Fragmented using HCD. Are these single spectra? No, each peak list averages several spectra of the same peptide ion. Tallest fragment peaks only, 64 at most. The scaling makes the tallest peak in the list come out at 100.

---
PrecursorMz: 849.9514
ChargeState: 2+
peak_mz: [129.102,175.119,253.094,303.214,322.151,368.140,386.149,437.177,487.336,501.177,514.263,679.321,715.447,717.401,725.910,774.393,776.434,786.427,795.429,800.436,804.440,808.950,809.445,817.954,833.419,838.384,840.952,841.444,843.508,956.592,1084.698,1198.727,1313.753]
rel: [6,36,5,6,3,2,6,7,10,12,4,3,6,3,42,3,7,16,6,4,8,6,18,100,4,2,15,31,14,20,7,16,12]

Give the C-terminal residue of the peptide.
Arginine, i.e. R.

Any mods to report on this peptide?
Yes, specifically oxidation on M1.

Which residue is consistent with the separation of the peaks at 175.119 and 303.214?
The gap is 128.095, which matches lysine (K), residue mass 128.095.

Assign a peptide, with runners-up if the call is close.
M(+15.99)THDNKLQVEAIKR
How sure: firm
Runners-up: none close

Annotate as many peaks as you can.
175.12 = y_1; 303.21 = y_2; 487.34 = y_4; 715.45 = y_6; 843.51 = y_7; 956.59 = y_8; 1198.73 = y_10; 1313.75 = y_11; 725.91 = y_12++; 776.43 = y_13++; 386.15 = b_3; 501.18 = b_4; 717.40 = y_12-NH3++; 322.15 = b_3-CH4SO; 368.14 = b_3-H2O; 437.18 = b_4-CH4SO; 679.32 = b_6-CH4SO; 838.38 = b_7-H2O; 817.95 = precursor-CH4SO++; 840.95 = precursor-H2O++; 841.44 = precursor-NH3++; 253.09 = internal-HD